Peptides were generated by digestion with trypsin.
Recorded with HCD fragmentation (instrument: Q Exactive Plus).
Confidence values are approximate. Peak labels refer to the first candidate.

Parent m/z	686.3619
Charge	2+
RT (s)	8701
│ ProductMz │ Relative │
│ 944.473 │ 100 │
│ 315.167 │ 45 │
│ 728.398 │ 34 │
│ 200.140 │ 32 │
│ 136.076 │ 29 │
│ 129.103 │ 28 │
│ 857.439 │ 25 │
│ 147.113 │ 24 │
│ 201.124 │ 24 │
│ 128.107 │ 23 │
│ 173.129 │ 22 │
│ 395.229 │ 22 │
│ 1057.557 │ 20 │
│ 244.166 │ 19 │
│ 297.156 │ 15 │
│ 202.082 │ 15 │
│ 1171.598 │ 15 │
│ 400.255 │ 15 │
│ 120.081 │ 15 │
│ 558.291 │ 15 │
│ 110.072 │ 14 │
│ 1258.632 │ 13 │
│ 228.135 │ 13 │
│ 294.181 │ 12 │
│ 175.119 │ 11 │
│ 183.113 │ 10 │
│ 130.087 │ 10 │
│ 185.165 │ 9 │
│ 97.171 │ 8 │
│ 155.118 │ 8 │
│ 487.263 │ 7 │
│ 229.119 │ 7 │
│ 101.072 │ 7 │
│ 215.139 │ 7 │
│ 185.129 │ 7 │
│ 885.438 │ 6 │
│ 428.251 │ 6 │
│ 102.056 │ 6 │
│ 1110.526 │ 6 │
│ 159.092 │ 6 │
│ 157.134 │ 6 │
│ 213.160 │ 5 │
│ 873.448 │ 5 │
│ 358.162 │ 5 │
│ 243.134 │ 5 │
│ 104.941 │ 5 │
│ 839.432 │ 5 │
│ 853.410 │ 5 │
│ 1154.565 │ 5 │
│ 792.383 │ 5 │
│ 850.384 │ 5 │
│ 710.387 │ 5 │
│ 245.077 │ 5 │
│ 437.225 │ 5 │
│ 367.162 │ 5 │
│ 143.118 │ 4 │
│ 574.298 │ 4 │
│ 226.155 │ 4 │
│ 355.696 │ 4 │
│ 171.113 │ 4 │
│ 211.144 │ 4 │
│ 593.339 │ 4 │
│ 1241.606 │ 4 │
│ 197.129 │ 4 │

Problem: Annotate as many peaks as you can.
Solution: y1 at 147.113, y2 at 294.181, y3 at 395.229, y4 at 558.291, y6 at 728.398, y7 at 857.439, y8 at 944.473, y9 at 1057.557, y10 at 1171.598, y11 at 1258.632, b2 at 201.124, b3 at 315.167, b4 at 428.251, y1-H2O at 129.103, y1-NH3 at 130.087, y6-H2O at 710.387, y6-H2O²⁺ at 355.696, y7-H2O at 839.432, y10-NH3 at 1154.565, y11-NH3 at 1241.606, b2-H2O at 183.113, b3-H2O at 297.156, a2 at 173.129, a4 at 400.255, int(GL-CO) at 143.118, int(GL) at 171.113, int(NL-CO) at 200.140, int(SN) at 202.082, int(NL) at 228.135, Imm-E at 102.056, Imm-F at 120.081, Imm-Y at 136.076

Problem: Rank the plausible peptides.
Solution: LSNLSEGLYTFK (confident)

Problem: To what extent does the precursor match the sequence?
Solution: The expected m/z is 686.3614, making the error +0.8 ppm.

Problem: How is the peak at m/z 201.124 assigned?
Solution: The peak at m/z 201.124 comes from b2, that is, the first 2 residues (LS), charge 1+.